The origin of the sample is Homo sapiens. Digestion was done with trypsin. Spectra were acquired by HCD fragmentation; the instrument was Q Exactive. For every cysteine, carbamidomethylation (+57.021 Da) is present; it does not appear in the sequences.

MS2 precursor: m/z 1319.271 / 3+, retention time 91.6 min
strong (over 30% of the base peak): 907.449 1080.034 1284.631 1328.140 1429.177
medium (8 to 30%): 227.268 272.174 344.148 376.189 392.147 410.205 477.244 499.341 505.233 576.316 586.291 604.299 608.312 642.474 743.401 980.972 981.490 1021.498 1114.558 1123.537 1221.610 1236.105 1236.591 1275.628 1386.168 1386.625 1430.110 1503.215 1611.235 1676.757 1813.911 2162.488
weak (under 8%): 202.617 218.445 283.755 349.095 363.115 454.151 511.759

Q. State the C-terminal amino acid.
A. R, arginine.

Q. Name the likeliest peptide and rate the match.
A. IFDEVMGCFSDSPPQSPTFPEAGHTSLYDEDKVPR (confidence 99%)

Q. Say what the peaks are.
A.
y2 272.174
internal DEV 344.148
b3 376.189
internal FDE 392.147
internal SPPQ 410.205
y4 499.341
b4 505.233
b5-H2O 586.291
b5 604.299
y6 743.401
y16++ 907.449
y17++ 980.972
y8 1021.498
y19++ 1080.034
y20-H2O++ 1114.558
y20++ 1123.537
y10 1221.610
y22++ 1236.105
y23-H2O++ 1275.628
y23++ 1284.631
y24++ 1328.140
y26++ 1429.177
y29++ 1611.235
y30++ 1676.757
y16 1813.911

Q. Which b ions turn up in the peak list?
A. b3, b4 and b5.

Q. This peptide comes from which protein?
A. Acetyl-CoA carboxylase 1 (ACACA, Q13085), residues 1248 to 1282.

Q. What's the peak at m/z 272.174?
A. The peak at m/z 272.174 is the ion y2, which here means the last 2 residues (PR), charge 1+.